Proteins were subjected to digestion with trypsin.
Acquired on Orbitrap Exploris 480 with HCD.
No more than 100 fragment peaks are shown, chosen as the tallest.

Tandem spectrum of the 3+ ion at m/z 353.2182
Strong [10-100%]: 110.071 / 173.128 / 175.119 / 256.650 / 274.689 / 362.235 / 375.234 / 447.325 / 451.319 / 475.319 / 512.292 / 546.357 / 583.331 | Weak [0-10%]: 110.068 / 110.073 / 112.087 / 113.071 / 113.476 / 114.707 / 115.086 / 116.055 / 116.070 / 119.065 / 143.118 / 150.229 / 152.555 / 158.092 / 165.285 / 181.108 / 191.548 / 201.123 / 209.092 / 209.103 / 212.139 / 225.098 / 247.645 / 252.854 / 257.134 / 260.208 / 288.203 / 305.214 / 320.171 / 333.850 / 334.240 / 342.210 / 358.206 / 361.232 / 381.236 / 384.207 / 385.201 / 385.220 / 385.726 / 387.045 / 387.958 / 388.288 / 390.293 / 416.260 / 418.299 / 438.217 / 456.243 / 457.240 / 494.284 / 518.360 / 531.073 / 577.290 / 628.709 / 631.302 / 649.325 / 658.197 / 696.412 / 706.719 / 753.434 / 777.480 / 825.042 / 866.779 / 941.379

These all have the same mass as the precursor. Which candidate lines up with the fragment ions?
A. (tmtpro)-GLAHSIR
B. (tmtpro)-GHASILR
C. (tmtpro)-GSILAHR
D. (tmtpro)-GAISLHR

Selected: A, (tmtpro)-GLAHSIR. Series b and y, matched ions: 12 for A, 5 for B, 3 for C and 6 for D.

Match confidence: 99%
Identified fragments:
110.071: imm. H
375.234: y3
362.235: b1
475.319: b2
175.119: y1
546.357: b3
512.292: y4
256.650: y4²⁺
447.325: a2
583.331: y5
173.128: SI-CO internal
305.214: cleaved tag
247.645: y4-H2O²⁺
209.103: AH internal
225.098: HS internal
201.123: SI internal
288.203: y2
696.412: y6
181.108: AH-CO internal
158.092: y1-NH3
112.087: imm. R-NH3
518.360: a3
334.240: a1
385.726: b5²⁺
494.284: y4-H2O
342.210: b4²⁺
358.206: y3-NH3